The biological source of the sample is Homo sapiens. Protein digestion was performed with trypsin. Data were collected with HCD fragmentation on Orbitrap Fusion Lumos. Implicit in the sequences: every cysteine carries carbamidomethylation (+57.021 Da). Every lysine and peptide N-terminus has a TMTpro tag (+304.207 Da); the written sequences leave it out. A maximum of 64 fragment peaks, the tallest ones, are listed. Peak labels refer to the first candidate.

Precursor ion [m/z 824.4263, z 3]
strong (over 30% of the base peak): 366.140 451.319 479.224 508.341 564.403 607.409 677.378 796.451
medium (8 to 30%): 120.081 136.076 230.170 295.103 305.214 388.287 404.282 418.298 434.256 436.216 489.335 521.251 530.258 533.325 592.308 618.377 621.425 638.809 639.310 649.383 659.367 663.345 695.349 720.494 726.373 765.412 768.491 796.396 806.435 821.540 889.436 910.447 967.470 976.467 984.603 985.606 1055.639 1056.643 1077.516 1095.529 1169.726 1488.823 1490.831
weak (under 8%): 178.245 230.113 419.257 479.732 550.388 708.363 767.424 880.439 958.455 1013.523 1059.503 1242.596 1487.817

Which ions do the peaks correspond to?
451.319: y1+; 508.341: y2+; 621.425: y3+; 768.491: y4+; 418.298: b1+; 489.335: b2+; 618.377: b3+; 765.412: b4+; 880.439: b5+; 967.470: b6+; 1095.529: b7+; 1242.596: b8+; 1077.516: b7-H2O+; 120.081: immonium F; 305.214: cleaved tag

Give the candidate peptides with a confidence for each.
LAEM(+15.99)DSQFDSTTGFLGK [99%]

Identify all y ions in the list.
y1, y2, y3 and y4.

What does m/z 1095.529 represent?
That's b7+ at m/z 1095.529, in other words the first 7 residues (LAEMDSQ), charge 1+.

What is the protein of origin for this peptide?
BET1 homolog (BET1, O15155), residues 64 to 80.